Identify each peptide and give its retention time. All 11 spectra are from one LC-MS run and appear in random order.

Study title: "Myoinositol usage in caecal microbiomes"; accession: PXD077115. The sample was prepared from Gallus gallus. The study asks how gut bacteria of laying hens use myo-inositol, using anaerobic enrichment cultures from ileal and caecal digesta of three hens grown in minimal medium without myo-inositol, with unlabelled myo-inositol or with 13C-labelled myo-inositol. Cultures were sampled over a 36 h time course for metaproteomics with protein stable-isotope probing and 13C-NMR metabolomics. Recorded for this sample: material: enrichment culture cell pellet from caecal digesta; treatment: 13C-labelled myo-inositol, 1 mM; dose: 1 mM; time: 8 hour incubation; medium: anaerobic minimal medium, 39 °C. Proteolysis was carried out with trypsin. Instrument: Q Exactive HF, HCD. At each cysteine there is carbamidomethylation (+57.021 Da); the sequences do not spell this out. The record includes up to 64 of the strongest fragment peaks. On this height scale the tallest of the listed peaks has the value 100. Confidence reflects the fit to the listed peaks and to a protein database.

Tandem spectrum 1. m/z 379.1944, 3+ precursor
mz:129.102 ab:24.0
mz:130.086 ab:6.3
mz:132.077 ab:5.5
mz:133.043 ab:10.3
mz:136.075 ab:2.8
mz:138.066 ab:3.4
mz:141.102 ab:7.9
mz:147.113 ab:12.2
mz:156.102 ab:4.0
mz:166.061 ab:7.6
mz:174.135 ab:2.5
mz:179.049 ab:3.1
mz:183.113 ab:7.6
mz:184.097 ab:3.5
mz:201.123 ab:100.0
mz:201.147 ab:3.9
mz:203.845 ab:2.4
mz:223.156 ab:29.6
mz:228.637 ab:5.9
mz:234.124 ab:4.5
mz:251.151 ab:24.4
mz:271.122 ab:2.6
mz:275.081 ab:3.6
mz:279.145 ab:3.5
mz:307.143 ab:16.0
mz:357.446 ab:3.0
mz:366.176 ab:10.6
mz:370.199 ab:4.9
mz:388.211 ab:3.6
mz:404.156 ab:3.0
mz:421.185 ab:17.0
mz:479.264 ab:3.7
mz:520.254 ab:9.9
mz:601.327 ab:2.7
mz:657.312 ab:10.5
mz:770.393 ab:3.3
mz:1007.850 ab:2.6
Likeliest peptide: DLHLHVNCK - 99%
Assignments:
147.113 y1
307.143 y2
421.185 y3
520.254 y4
657.312 y5
770.393 y6
366.176 b3
479.264 b4
129.102 y1-H2O
130.086 y1-NH3
404.156 y3-NH3
201.123 a2
223.156 int LH-CO
251.151 int LH
275.081 int NC
388.211 int HLH
133.043 imm(C(cam))
Elution time: 15.9 minutes

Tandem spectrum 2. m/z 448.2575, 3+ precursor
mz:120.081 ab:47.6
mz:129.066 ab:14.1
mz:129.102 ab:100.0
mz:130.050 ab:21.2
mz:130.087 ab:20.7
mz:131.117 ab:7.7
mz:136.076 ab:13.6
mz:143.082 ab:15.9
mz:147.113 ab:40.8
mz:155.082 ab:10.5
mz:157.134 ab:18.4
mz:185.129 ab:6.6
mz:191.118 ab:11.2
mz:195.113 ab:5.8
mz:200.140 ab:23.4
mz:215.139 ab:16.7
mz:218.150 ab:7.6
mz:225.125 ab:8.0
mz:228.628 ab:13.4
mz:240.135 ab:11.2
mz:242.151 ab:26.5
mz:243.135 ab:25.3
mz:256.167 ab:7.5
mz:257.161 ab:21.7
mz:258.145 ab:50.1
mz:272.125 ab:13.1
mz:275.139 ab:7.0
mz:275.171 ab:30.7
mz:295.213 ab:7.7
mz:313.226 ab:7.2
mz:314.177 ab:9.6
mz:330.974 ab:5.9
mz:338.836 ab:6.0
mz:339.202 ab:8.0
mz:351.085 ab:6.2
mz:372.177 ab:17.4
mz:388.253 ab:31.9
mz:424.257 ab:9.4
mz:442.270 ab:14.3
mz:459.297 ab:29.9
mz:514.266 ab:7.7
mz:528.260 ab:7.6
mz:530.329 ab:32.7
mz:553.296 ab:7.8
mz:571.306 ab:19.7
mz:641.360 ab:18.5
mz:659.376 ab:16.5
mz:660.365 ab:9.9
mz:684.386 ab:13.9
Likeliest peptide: AKLEELEAALQK - 99%
Assignments:
147.113 y1
275.171 y2
388.253 y3
459.297 y4
530.329 y5
659.376 y6
200.140 b2
313.226 b3
442.270 b4
571.306 b5
684.386 b6
129.102 y1-H2O
130.087 y1-NH3
257.161 y2-H2O
258.145 y2-NH3
641.360 y6-H2O
295.213 b3-H2O
424.257 b4-H2O
553.296 b5-H2O
143.082 int AA
157.134 int AL-CO
185.129 int AL
215.139 int LE-CO
225.125 int LE-H2O
242.151 int LQ
243.135 int LE
256.167 int AAL
272.125 int EAA
372.177 int LEE
Elution time: 28.3 minutes

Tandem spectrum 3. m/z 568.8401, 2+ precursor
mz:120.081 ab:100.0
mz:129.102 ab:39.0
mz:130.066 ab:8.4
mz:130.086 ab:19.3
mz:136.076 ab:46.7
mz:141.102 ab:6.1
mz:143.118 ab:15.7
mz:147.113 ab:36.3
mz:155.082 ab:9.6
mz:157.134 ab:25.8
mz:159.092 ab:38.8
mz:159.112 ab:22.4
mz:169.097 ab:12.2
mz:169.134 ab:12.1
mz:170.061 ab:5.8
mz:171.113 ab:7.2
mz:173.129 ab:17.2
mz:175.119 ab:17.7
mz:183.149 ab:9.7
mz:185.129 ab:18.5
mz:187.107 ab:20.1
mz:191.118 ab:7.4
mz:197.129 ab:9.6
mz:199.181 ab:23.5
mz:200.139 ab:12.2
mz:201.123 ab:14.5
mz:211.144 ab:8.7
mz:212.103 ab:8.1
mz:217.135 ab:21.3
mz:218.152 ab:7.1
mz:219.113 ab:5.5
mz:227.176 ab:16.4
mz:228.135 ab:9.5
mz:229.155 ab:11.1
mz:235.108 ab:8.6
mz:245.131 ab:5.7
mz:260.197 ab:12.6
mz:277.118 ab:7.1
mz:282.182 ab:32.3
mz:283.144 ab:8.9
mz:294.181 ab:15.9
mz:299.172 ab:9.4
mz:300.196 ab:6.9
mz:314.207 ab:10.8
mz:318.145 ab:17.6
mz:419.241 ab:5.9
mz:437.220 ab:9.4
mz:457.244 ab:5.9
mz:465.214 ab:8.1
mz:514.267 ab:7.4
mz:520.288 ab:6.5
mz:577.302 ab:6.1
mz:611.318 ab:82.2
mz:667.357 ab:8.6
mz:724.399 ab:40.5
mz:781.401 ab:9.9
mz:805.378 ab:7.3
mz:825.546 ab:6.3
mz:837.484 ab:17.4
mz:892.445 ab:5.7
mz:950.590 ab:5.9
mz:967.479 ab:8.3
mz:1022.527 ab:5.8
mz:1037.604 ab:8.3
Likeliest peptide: VSLILPGYFK - 99%
Assignments:
147.113 y1
294.181 y2
457.244 y3
514.267 y4
611.318 y5
724.399 y6
837.484 y7
1037.604 y9
187.107 b2
300.196 b3
129.102 y1-H2O
130.086 y1-NH3
169.097 b2-H2O
282.182 b3-H2O
159.112 a2
155.082 int PG
173.129 int SL-CO
183.149 int LP-CO
199.181 int LI-CO
201.123 int SL
211.144 int LP
227.176 int LI
314.207 int SLI
318.145 int PGY
465.214 int PGYF
120.081 imm(F)
136.076 imm(Y)
Elution time: 39.6 minutes

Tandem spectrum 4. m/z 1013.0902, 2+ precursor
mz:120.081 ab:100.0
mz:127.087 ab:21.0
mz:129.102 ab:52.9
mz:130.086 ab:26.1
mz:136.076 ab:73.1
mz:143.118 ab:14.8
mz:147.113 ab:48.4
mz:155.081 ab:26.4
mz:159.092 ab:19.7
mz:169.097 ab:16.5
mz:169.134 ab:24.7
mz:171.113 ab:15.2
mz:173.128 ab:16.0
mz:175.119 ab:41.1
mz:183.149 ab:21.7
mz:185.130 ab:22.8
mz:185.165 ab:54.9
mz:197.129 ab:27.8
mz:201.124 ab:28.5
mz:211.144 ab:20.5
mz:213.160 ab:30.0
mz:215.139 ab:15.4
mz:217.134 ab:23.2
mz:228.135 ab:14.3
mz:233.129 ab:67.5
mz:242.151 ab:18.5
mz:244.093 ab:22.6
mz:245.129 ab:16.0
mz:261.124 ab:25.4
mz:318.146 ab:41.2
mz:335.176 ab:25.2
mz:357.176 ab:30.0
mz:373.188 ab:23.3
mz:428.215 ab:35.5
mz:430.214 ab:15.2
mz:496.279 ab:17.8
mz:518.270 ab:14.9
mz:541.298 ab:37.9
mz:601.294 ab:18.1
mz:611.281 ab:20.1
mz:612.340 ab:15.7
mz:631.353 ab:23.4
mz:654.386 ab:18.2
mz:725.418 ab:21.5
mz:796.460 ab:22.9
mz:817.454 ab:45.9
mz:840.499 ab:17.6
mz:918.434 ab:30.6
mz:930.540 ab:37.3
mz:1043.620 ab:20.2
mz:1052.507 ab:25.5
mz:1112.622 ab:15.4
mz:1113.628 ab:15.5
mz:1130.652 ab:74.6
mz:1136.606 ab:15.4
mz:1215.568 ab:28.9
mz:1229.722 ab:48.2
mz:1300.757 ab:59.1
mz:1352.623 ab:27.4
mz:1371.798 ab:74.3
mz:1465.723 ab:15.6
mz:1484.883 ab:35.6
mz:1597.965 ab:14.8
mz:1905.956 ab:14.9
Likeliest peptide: AGDLALLAAVSLLSVLQQSR - 99%
Assignments:
175.119 y1
518.270 y4
631.353 y5
817.454 y7
930.540 y8
1043.620 y9
1130.652 y10
1229.722 y11
1300.757 y12
1371.798 y13
1484.883 y14
1597.965 y15
244.093 b3
357.176 b4
428.215 b5
541.298 b6
654.386 b7
725.418 b8
796.460 b9
245.129 y2-NH3
373.188 y3-NH3
1113.628 y10-NH3
242.151 int AAV
Elution time: 53.2 minutes

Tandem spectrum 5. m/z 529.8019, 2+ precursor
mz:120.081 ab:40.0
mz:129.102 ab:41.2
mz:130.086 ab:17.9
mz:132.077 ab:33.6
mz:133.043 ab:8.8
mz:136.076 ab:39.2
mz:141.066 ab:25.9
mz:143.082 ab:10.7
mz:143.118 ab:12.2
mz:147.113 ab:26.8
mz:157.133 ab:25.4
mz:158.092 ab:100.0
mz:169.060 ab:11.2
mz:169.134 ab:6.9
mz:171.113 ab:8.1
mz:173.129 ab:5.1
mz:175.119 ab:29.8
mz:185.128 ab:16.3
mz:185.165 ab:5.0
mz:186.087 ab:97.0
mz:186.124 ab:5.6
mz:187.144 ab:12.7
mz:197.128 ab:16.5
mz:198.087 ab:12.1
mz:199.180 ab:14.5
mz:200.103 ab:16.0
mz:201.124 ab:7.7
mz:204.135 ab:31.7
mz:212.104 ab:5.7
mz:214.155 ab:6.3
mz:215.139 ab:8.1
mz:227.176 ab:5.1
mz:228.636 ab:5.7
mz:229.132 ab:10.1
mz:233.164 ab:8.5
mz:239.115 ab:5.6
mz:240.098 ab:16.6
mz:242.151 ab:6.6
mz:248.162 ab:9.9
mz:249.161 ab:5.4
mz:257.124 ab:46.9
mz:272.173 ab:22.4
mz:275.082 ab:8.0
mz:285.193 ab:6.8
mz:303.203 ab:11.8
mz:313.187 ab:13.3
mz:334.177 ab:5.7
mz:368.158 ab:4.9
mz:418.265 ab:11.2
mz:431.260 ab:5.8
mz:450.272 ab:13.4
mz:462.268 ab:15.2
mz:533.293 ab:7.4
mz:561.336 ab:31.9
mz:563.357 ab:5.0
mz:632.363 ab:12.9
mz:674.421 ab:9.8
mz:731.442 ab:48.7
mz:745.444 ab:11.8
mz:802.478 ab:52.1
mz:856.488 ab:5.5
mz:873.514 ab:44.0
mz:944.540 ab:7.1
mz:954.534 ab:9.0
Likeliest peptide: NAAAGIVSSLR - 99%
Assignments:
175.119 y1
462.268 y4
561.336 y5
674.421 y6
731.442 y7
802.478 y8
873.514 y9
186.087 b2
257.124 b3
856.488 y9-NH3
169.060 b2-NH3
239.115 b3-H2O
240.098 b3-NH3
368.158 b5-NH3
158.092 a2
229.132 a3
143.082 int AA
143.118 int GI-CO
171.113 int GI
173.129 int SL-CO
200.103 int AAG
201.124 int SL
242.151 int AGI
313.187 int AAGI
Elution time: 25.9 minutes

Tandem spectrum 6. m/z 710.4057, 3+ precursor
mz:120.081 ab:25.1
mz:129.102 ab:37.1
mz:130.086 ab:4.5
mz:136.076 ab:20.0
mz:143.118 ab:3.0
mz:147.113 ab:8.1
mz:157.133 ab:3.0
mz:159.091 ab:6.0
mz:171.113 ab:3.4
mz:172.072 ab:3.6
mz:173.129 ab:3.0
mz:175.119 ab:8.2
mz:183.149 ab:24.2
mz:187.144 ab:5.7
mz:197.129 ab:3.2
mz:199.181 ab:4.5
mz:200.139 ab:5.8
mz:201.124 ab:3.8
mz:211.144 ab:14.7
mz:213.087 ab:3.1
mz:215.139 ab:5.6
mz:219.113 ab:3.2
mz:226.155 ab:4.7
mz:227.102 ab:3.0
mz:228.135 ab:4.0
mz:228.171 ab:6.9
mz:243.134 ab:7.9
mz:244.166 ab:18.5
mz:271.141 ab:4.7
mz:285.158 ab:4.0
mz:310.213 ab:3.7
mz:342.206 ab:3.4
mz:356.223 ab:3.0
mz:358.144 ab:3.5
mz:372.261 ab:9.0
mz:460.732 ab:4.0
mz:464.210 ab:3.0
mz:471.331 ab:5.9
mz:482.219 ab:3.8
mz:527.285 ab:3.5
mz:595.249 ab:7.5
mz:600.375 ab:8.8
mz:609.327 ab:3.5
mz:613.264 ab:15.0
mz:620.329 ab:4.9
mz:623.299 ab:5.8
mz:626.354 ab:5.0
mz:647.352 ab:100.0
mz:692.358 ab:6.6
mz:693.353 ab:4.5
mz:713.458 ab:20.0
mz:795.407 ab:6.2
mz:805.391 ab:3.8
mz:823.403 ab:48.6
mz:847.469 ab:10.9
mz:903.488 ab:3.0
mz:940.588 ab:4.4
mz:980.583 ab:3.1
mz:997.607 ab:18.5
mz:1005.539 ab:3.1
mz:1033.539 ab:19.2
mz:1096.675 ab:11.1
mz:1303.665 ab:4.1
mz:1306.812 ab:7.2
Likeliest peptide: MPEGPTPLPIVGNILEVKPK - 98%
Assignments:
147.113 y1
244.166 y2
372.261 y3
471.331 y4
600.375 y5
713.458 y6
940.588 y8
997.607 y9
1096.675 y10
1306.812 y12
358.144 b3
613.264 b6
823.403 b8
1033.539 b10
1303.665 b13
129.102 y1-H2O
130.086 y1-NH3
226.155 y2-H2O
980.583 y9-NH3
595.249 b6-H2O
805.391 b8-H2O
795.407 a8
271.141 int VGN
285.158 int GNI
310.213 int PIV
Elution time: 42.3 minutes

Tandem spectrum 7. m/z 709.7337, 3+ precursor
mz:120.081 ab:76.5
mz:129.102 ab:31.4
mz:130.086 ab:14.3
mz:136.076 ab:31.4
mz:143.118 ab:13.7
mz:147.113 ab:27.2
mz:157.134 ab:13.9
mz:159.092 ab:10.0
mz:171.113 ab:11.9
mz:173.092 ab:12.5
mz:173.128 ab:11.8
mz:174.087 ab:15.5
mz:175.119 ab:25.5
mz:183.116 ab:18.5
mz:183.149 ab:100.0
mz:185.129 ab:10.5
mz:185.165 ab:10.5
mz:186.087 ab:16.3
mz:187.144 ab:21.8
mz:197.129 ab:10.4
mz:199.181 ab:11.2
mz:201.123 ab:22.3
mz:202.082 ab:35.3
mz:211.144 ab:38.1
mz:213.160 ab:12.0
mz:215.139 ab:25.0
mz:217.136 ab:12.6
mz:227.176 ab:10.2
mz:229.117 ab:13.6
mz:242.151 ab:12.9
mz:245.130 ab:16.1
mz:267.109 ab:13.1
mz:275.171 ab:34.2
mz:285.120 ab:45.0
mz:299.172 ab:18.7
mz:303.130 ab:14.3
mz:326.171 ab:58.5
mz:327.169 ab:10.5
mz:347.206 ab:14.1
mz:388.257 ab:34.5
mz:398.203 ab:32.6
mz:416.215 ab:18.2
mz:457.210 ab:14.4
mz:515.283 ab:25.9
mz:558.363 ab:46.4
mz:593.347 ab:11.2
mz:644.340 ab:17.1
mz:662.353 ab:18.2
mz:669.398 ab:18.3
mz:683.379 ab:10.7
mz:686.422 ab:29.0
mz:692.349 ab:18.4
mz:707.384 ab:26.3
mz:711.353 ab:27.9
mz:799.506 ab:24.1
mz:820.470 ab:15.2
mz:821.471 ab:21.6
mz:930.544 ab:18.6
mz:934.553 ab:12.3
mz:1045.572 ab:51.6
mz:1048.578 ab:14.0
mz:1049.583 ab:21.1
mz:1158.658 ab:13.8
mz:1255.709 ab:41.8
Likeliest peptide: NSTIVFPLPIDMLQGILGAK - 99%
Assignments:
147.113 y1
275.171 y3
388.257 y4
558.363 y6
686.422 y7
799.506 y8
930.544 y9
1045.572 y10
1158.658 y11
1255.709 y12
202.082 b2
303.130 b3
416.215 b4
515.283 b5
662.353 b6
129.102 y1-H2O
130.086 y1-NH3
201.123 y2-NH3
669.398 y7-NH3
285.120 b3-H2O
398.203 b4-H2O
644.340 b6-H2O
174.087 a2
143.118 int GI-CO
171.113 int GI
183.149 int PL-CO
185.165 int IV-CO
186.087 int QG
187.144 int TI-CO
197.129 int TI-H2O
199.181 int IL-CO
211.144 int PL
213.160 int IV
215.139 int TI
217.136 int FP-CO
227.176 int IL
229.117 int ID
242.151 int LQ
245.130 int FP
299.172 int LQG
326.171 int PID
457.210 int PIDM
120.081 imm(F)
Another precursor seems to contribute: QM[+15.9949]VFGIVTAIDLLNFVTAR [z=3] - y1 175.119, y3 347.206, b6 692.349, y6 707.384, y7 820.470, y9 1048.578
Elution time: 53.1 minutes

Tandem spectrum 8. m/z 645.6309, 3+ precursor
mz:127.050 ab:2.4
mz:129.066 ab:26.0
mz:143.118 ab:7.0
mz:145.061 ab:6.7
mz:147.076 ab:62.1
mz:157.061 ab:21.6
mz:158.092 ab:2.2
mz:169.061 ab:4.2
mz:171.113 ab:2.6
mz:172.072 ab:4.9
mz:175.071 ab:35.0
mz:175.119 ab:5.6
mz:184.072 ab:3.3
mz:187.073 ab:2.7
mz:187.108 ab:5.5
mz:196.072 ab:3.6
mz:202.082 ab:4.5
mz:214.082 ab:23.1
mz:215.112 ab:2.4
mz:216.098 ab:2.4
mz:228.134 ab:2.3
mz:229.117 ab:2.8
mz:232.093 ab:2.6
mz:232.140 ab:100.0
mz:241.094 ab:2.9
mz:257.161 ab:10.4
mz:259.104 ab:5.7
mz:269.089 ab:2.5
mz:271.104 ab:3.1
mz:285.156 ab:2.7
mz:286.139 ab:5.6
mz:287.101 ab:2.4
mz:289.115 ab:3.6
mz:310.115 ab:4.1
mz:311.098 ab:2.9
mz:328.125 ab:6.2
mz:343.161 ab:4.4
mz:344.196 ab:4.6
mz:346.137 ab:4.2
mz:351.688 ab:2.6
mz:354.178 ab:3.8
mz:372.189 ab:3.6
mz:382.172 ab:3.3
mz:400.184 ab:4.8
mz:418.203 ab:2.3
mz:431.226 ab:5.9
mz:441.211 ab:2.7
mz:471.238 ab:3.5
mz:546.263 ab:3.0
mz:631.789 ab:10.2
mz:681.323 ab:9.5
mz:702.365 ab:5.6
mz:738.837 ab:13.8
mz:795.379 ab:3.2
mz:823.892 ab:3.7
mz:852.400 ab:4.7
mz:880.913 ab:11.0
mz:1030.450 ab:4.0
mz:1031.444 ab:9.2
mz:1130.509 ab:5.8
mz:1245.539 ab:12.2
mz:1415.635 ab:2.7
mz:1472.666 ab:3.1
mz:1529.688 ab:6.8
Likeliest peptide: SSGGGLDVSQTEDRQADGR - 99%
Assignments:
175.119 y1
232.140 y2
418.203 y4
546.263 y5
702.365 y6
351.688 y6^2
631.789 y11^2
681.323 y12^2
738.837 y13^2
795.379 y14^2
823.892 y15^2
852.400 y16^2
880.913 y17^2
175.071 b2
232.093 b3
289.115 b4
346.137 b5
158.092 y1-NH3
215.112 y2-NH3
1030.450 y9-NH3
1245.539 y11-NH3
157.061 b2-H2O
214.082 b3-H2O
271.104 b4-H2O
328.125 b5-H2O
441.211 b6-H2O
147.076 a2
127.050 int SG-H2O
143.118 int GL-CO
145.061 int SG
171.113 int GL
172.072 int GGG
184.072 int SGG-H2O
187.073 int AD
187.108 int VS
202.082 int SGG
216.098 int SQ
228.134 int GGL
229.117 int LD
259.104 int SGGG
285.156 int GGGL
286.139 int GLD
343.161 int GGLD
Elution time: 15.0 minutes

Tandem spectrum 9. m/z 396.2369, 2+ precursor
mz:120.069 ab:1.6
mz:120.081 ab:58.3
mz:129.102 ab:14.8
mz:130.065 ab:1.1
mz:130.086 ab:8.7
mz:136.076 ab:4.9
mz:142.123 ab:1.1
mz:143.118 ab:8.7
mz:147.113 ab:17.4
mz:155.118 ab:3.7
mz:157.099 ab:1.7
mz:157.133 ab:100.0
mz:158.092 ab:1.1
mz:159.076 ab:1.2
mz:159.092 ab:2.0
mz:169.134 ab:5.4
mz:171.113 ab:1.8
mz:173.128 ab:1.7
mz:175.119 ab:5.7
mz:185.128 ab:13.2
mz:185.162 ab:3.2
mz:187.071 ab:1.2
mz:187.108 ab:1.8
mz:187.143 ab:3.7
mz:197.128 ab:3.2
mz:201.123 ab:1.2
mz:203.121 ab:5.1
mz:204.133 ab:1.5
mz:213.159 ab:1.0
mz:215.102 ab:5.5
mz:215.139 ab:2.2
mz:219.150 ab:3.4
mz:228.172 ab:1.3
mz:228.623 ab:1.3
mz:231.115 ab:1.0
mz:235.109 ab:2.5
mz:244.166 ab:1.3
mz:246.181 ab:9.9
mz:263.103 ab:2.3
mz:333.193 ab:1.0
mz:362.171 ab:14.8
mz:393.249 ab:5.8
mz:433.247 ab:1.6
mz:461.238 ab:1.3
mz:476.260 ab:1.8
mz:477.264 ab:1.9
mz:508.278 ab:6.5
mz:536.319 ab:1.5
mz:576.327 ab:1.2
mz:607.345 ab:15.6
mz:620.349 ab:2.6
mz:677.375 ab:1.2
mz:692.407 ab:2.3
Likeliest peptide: AIVDFVK - 98%
Assignments:
147.113 y1
246.181 y2
393.249 y3
508.278 y4
607.345 y5
185.128 b2
129.102 y1-H2O
130.086 y1-NH3
228.172 y2-H2O
157.133 a2
187.108 int VD-CO
213.159 int IV
215.102 int VD
235.109 int DF-CO
263.103 int DF
362.171 int VDF
461.238 int VDFV
120.081 imm(F)
Elution time: 27.9 minutes

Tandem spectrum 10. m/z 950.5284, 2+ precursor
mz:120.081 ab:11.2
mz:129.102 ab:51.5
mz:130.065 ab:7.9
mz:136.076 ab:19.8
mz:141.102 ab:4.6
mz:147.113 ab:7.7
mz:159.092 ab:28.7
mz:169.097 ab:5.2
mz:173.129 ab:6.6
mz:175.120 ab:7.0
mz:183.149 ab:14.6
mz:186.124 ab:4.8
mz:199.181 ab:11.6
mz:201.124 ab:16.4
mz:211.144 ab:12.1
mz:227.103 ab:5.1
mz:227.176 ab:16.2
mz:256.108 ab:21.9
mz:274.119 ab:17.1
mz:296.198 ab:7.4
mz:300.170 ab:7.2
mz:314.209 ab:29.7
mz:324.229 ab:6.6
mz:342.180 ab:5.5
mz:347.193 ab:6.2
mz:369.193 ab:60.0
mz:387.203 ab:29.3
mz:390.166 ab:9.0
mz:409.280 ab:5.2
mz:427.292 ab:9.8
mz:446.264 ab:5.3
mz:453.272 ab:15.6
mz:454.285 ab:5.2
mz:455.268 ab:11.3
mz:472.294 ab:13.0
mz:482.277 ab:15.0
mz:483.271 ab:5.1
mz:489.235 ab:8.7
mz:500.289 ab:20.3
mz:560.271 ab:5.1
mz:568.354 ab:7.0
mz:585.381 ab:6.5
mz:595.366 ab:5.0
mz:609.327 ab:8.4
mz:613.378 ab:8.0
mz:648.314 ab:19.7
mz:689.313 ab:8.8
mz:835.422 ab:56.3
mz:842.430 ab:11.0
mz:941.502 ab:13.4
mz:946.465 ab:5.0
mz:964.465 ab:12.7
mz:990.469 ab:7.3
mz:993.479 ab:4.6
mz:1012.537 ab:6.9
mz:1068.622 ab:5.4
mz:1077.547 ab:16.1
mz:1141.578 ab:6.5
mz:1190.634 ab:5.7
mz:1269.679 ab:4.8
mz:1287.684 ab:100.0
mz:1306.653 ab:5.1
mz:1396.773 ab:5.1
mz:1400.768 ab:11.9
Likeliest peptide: WSLLLPILEPEYVAEK - 99%
Assignments:
147.113 y1
347.193 y3
446.264 y4
609.327 y5
835.422 y7
964.465 y8
1077.547 y9
1190.634 y10
1287.684 y11
1400.768 y12
274.119 b2
387.203 b3
500.289 b4
613.378 b5
129.102 y1-H2O
1269.679 y11-H2O
256.108 b2-H2O
369.193 b3-H2O
482.277 b4-H2O
595.366 b5-H2O
472.294 a4
585.381 a5
173.129 int SL-CO
183.149 int LP-CO
199.181 int LL-CO
201.124 int SL
211.144 int LP
227.103 int EP
227.176 int LL
296.198 int SLL-H2O
314.209 int SLL
324.229 int LLP
390.166 int PEY
427.292 int SLLL
453.272 int PILE
489.235 int PEYV
560.271 int PEYVA
689.313 int PEYVAE
136.076 imm(Y)
159.092 imm(W)
Elution time: 49.5 minutes

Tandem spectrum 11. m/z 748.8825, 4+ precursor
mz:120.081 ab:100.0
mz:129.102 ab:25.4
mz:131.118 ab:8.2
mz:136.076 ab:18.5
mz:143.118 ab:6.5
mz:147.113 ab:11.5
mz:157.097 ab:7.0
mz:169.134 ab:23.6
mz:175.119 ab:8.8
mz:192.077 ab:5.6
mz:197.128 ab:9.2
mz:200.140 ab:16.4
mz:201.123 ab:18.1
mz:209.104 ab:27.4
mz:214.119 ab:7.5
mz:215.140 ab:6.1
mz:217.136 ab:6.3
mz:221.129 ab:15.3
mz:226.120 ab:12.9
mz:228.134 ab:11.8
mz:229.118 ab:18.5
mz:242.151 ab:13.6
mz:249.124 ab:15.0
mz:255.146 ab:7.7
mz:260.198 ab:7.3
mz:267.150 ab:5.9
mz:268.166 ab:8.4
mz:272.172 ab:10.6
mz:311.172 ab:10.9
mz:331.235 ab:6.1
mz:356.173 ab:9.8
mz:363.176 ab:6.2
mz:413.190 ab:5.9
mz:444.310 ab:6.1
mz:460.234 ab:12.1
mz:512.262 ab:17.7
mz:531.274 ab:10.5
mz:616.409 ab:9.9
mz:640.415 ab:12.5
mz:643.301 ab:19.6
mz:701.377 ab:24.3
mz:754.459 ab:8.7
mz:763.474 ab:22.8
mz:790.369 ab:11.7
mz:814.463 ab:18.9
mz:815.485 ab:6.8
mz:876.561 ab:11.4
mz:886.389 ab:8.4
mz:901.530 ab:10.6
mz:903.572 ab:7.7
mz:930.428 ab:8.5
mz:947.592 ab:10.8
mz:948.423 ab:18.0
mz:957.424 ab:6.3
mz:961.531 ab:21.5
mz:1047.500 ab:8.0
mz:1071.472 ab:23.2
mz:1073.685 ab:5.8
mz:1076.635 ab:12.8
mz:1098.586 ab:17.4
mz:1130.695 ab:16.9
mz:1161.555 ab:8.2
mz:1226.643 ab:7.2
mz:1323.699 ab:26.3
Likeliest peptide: AHFGVMFTGVNLTFFPQHFLGLAGMPR - 99%
Assignments:
175.119 y1
272.172 y2
460.234 y4
531.274 y5
701.377 y7
814.463 y8
961.531 y9
1098.586 y10
1226.643 y11
1323.699 y12
209.104 b2
356.173 b3
413.190 b4
512.262 b5
643.301 b6
790.369 b7
1047.500 b10
1161.555 b11
255.146 y2-NH3
930.428 b9-H2O
129.102 int GV-CO
157.097 int GV
197.128 int LT-H2O
200.140 int NL-CO
214.119 int VN
215.140 int LT
221.129 int FT-CO
226.120 int PQ
228.134 int NL
242.151 int GLA
249.124 int FT
363.176 int PQH
120.081 imm(F)
Elution time: 48.0 minutes